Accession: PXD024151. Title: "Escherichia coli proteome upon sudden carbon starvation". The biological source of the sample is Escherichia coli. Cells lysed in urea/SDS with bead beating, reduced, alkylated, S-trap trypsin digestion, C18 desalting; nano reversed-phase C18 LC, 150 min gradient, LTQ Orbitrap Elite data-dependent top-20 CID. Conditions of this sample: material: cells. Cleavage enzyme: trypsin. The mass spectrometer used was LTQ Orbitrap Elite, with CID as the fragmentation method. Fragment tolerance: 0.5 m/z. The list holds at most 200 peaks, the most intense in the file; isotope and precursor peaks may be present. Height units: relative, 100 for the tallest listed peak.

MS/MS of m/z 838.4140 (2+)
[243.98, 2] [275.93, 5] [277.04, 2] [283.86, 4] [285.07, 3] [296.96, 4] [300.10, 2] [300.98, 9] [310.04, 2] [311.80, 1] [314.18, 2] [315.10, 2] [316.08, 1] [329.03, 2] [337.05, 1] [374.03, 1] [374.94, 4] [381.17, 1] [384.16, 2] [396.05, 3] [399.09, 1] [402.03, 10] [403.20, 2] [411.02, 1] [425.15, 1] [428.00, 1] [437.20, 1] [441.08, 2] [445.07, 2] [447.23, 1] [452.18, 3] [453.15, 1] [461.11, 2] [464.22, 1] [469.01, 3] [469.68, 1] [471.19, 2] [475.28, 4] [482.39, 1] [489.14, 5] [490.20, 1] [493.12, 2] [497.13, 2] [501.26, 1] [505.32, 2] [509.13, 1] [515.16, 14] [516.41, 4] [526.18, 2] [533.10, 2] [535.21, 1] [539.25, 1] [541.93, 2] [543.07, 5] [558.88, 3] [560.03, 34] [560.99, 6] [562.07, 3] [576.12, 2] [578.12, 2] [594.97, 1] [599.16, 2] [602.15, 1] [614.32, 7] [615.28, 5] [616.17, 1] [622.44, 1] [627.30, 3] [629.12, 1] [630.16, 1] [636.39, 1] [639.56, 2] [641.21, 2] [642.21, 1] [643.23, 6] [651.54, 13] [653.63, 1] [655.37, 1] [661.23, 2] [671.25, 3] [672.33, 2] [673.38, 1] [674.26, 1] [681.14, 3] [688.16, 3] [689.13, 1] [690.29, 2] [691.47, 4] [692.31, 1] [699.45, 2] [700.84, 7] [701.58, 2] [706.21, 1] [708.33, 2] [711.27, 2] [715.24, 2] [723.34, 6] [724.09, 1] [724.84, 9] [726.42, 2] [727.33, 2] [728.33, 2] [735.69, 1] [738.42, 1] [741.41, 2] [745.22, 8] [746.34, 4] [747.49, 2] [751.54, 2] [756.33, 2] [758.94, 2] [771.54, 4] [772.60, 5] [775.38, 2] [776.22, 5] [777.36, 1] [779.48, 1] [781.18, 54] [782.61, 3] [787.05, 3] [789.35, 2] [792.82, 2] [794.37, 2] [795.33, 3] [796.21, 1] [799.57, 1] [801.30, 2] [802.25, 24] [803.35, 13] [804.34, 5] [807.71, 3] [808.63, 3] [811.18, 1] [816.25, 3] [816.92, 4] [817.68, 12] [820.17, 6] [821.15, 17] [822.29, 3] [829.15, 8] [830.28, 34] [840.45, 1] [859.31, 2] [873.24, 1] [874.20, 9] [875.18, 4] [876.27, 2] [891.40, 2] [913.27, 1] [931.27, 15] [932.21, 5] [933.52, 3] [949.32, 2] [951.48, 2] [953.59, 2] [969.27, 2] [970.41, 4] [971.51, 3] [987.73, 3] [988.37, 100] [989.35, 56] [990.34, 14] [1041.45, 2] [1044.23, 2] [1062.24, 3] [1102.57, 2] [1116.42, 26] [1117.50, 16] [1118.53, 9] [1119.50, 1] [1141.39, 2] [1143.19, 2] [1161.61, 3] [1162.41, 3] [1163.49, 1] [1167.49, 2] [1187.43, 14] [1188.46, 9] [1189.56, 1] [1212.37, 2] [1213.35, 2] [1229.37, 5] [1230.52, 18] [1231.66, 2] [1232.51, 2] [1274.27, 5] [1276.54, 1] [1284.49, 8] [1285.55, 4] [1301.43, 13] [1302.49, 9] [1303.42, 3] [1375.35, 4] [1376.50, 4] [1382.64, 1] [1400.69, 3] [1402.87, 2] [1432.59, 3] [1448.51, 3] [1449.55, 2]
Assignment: DC[Carbamidomethyl]VNAKGEGMVLTGPK
Posterior probability: 99%
PTMs: carbamidomethylation on C2; Elemental formula: C69H118N20O24S2; Explained intensity: 57%; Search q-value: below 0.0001; Protein: DNA-directed RNA polymerase subunit beta' (rpoC, P0A8T8); Position in protein: 516-531; Species: Escherichia coli; Neutral mass: 1674.813 Da
Peak annotations:
- 275.93: b2
- 300.98: y3
- 374.94: b3
- 402.03: y4
- 403.20: y4 M+1
- 489.14: b4
- 490.20: b4 M+1
- 497.13: y5-H2O
- 515.16: y5
- 541.93: b5-H2O
- 543.07: b5-NH3
- 560.03: b5
- 560.99: b5 M+1
- 614.32: y6
- 651.54: y13^2
- 688.16: b6
- 689.13: b6 M+1
- 781.18: y15^2
- 802.25: y8
- 803.35: y8 M+1
- 829.15: p-H2O^2
- 830.28: p-NH3^2
- 874.20: b8
- 875.18: b8 M+1
- 931.27: y9
- 932.21: y9 M+1
- 970.41: y10-H2O
- 971.51: y10-H2O M+1
- 988.37: y10
- 989.35: y10 M+1
- 1044.23: b10-H2O
- 1062.24: b10
- 1116.42: y11
- 1117.50: y11 M+1
- 1187.43: y12
- 1188.46: y12 M+1
- 1284.49: y13-NH3
- 1285.55: y13-NH3 M+1
- 1301.43: y13
- 1302.49: y13 M+1
- 1432.59: b14